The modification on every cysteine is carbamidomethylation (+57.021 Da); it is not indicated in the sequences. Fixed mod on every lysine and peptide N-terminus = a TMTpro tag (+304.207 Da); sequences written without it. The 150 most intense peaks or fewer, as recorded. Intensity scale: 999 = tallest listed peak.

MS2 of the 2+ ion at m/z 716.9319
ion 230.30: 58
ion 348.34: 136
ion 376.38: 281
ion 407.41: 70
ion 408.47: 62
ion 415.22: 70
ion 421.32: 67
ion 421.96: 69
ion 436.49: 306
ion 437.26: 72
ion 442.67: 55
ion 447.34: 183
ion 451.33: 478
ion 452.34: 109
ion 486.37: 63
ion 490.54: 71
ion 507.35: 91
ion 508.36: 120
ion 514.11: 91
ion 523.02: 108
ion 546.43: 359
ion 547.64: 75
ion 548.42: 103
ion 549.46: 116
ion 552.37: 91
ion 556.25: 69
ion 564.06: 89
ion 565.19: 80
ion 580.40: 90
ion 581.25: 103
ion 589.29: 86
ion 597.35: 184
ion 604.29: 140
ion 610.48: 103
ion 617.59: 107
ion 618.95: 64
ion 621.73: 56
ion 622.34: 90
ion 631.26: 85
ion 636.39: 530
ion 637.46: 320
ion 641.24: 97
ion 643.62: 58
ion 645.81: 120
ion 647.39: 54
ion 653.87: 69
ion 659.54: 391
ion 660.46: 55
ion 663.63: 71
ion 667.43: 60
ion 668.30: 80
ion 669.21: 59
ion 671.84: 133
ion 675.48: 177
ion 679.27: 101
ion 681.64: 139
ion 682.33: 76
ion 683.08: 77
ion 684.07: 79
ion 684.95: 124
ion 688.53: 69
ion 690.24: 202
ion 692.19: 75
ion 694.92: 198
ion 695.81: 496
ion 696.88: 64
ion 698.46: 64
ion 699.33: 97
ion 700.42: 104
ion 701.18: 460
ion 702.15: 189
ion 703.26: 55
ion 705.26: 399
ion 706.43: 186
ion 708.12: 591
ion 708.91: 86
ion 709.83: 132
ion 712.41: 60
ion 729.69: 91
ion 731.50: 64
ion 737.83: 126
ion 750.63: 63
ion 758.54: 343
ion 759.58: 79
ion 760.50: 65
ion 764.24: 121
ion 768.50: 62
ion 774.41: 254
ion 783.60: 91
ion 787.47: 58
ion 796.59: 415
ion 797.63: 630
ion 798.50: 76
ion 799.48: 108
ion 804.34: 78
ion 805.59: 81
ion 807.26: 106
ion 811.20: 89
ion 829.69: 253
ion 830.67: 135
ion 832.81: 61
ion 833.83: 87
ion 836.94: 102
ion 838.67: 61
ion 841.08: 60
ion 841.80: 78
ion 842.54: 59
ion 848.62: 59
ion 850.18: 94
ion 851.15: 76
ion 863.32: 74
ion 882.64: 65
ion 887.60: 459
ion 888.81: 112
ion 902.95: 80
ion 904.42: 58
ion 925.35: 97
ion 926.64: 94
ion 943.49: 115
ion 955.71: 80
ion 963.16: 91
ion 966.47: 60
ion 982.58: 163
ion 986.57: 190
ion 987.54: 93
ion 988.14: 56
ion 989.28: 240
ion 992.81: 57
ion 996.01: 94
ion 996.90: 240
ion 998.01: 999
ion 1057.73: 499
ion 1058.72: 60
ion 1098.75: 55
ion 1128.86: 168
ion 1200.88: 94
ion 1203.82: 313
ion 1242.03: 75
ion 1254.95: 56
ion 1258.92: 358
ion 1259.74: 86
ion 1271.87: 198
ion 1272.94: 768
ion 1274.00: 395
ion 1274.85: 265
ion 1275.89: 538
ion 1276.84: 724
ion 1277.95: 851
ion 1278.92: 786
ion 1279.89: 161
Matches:
  AAVLVANTVDR [0.99]
Mods: only the fixed ones
Monoisotopic mass: 1431.8370 Da
Mass error: +8.5 ppm
Bonds covered: 7 of 10
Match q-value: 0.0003
Protein: Phosphatidylinositol-3,5-bisphosphate 3-phosphatase MTMR4 (MTMR4, Q9NYA4)
Protein positions: 388-398
Measured neutral mass: 1431.849 Da
Assigned peaks: [(348.34, "a1"), (376.38, "b1"), (447.34, "b2"), (546.43, "b3"), (604.29, "y5"), (659.54, "b4"), (660.46, "b4 isotope"), (675.48, "y6"), (708.12, "p-H2O++"), (758.54, "b5"), (759.58, "b5 isotope"), (774.41, "y7"), (829.69, "b6"), (830.67, "b6 isotope"), (887.60, "y8"), (926.64, "b7-NH3"), (986.57, "y9"), (987.54, "y9 isotope"), (1057.73, "y10"), (1058.72, "y10 isotope"), (1258.92, "b10"), (1259.74, "b10 isotope")]

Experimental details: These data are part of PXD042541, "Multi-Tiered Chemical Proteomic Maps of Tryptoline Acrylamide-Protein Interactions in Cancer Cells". Taxon: Homo sapiens. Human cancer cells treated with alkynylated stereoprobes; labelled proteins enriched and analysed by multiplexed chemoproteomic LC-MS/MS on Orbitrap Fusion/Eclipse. Experimental condition: strain: Ramos; material: cells. The proteins underwent trypsin digestion. Fragmentation method: CID. Fragment masses are of low resolution, good to about 0.5 m/z.